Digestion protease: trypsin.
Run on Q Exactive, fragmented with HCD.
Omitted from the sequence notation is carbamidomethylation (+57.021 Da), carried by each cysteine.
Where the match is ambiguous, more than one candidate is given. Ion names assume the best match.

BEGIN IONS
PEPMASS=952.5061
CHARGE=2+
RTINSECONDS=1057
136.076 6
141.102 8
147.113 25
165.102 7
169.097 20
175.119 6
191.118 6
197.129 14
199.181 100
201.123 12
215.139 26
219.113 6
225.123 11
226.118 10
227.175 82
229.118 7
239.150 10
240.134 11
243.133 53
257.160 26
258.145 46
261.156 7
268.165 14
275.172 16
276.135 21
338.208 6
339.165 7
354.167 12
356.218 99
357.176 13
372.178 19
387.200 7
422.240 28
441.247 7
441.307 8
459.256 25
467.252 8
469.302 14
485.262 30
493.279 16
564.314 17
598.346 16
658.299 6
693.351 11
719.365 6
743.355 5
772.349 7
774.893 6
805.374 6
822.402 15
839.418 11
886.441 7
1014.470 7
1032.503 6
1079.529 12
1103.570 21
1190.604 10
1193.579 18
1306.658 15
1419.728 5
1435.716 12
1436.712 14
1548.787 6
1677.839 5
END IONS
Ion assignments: none made
Leading candidate: unknown